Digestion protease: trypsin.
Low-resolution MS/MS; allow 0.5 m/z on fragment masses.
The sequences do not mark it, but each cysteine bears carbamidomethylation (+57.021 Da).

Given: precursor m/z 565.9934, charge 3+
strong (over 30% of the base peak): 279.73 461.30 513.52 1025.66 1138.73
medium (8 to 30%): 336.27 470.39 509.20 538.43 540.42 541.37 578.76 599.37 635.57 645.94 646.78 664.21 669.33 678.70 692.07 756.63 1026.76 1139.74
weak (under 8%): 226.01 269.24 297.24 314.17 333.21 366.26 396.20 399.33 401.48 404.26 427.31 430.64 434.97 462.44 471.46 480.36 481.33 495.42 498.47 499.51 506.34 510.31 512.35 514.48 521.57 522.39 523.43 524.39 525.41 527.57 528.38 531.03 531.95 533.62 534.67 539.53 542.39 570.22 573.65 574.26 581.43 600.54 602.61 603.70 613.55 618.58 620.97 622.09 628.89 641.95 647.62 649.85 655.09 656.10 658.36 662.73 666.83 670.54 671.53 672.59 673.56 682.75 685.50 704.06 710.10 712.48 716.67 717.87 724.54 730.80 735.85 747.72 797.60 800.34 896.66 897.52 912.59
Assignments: 333.21 (y3 +ASR), 404.26 (y4 +A), 461.30 (y5 +G), 279.73 (y6^2+ +P), 336.27 (y7^2+ +I), 578.76 (y11^2+), 635.57 (y12^2+ +L), 692.07 (y13^2+ +L), 756.63 (y14^2+ +E), 314.17 (b3 +AIE), 427.31 (b4 +L), 540.42 (b5 +L), 669.33 (b6 +E), 797.60 (b7 +K), 896.66 (b8 +V), 1025.66 (b9 +E), 513.52 (b9^2+), 1138.73 (b10 +I), 646.78 (b12^2+ +PG), 462.44 (y5 M+1), 897.52 (b8 M+1), 1026.76 (b9 M+1), 1139.74 (b10 M+1)
Call: AIELLEKVEIPGAASR (99%)
PTMs: none; Chemical formula: C75H130N20O24; Calculated mass: 1694.9567 Da; Intensity explained: 52%; Cleavages seen: 12 of 15